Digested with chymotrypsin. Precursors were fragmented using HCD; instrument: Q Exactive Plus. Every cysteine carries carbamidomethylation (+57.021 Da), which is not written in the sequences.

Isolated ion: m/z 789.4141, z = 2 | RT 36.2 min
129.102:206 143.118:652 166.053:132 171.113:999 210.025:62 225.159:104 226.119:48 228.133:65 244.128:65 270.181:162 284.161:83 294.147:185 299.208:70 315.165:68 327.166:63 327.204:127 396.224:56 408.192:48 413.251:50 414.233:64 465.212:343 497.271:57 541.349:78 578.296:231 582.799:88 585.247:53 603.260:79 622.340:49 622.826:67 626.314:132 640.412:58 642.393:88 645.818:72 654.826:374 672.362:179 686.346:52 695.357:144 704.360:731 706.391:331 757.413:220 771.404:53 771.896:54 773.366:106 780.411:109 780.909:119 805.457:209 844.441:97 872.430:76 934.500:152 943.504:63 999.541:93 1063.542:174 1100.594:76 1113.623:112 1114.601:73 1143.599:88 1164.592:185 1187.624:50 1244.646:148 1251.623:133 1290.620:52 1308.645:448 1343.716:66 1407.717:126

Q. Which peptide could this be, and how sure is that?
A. AVVGSTEEVKIGNKM(ox) (prob. 99%)

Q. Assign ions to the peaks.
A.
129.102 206 ?
143.118 652 a2
166.053 132 y1
171.113 999 b2
210.025 62 ?
225.159 104 ?
226.119 48 internal VGS-H2O
228.133 65 ?
244.128 65 internal VGS
270.181 162 b3
284.161 83 ?
294.147 185 y2
299.208 70 a4
315.165 68 ?
327.166 63 ?
327.204 127 b4
396.224 56 b5-H2O
408.192 48 y3
413.251 50 internal KIGN
414.233 64 b5
465.212 343 y4
497.271 57 b6-H2O
541.349 78 ?
578.296 231 y5
582.799 88 y10^2
585.247 53 ?
603.260 79 ?
622.340 49 ?
622.826 67 y12-CH4SO^2
626.314 132 y11^2
640.412 58 ?
642.393 88 y6-CH4SO
645.818 72 y12-H2O^2
654.826 374 y12^2
672.362 179 y13-CH4SO^2
686.346 52 ?
695.357 144 y13-H2O^2
704.360 731 y13^2
706.391 331 y6
757.413 220 precursor-CH4SO^2
771.404 53 ?
771.896 54 ?
773.366 106 b8
780.411 109 precursor-H2O^2
780.909 119 precursor-H2O^2 M+1
805.457 209 y7
844.441 97 a9
872.430 76 b9
934.500 152 y8
943.504 63 ?
999.541 93 y9-CH4SO
1063.542 174 y9
1100.594 76 y10-CH4SO
1113.623 112 b11
1114.601 73 ?
1143.599 88 ?
1164.592 185 y10
1187.624 50 y11-CH4SO
1244.646 148 y12-CH4SO
1251.623 133 y11
1290.620 52 ?
1308.645 448 y12
1343.716 66 y13-CH4SO
1407.717 126 y13

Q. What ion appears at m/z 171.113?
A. Assignment for m/z 171.113: b2, i.e. the first 2 residues (AV), charge 1+.